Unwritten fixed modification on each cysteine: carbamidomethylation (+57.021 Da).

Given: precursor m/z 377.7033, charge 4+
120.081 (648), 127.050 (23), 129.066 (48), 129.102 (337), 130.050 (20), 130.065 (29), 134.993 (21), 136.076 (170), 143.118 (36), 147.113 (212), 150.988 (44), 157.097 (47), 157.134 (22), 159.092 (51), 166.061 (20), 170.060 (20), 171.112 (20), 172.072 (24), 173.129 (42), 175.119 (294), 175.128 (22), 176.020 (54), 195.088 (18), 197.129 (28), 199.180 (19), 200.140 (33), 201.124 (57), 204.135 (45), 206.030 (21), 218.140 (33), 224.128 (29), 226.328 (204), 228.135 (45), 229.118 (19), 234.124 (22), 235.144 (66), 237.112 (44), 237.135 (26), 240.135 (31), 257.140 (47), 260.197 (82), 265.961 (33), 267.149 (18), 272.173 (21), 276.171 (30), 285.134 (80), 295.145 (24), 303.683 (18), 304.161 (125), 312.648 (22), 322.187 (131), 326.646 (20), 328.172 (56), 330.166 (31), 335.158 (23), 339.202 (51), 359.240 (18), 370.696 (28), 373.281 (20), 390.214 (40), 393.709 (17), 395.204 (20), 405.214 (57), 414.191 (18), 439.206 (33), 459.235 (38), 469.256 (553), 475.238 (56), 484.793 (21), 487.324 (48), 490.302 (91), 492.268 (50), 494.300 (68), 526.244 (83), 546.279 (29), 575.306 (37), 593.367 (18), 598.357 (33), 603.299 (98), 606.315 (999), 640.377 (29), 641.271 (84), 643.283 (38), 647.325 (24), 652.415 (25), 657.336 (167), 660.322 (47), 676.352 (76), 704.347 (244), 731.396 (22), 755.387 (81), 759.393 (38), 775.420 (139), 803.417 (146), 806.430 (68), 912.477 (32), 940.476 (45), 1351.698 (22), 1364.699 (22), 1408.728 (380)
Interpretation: VGNRFQTVHFFR
Confidence: almost certain
Modifications: none
Calculated monoisotopic mass: 1506.7844 Da
Bonds covered: 8 of 11
Protein match: Glyoxalase domain-containing protein 4 (Glod4, Q5I0D1)
Location: 13-24
Neutral mass: 1506.784 Da
Stretches of unproven order: N3-Q6
Annotated peaks: 175.119 y1; 322.187 y2; 469.256 y3; 606.315 y4; 806.430 y6; 1351.698 y10; 676.352 y10++; 1408.728 y11; 157.097 b2; 803.417 b7; 295.145 y4-NH3++; 395.204 y6-NH3++; 459.235 y7-NH3++; 129.102 a2; 775.420 a7; 172.072 GN internal; 173.129 TV-CO internal; 201.124 TV internal; 237.135 VH internal; 257.140 HF-CO internal; 285.134 HF internal; 328.172 GNR internal; 475.238 GNRF internal; 546.279 NRFQ internal; 120.081 Imm-F

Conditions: Sample source (organism): Rattus norvegicus. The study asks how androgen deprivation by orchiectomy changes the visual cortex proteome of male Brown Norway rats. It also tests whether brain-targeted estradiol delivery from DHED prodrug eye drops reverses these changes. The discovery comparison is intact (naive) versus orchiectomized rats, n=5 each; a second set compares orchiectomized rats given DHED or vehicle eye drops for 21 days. Recorded for this sample: strain: Brown Norway; material: visual cortex; treatment: orchiectomy. Protease used: trypsin. The peptides were measured on Orbitrap Exploris 480.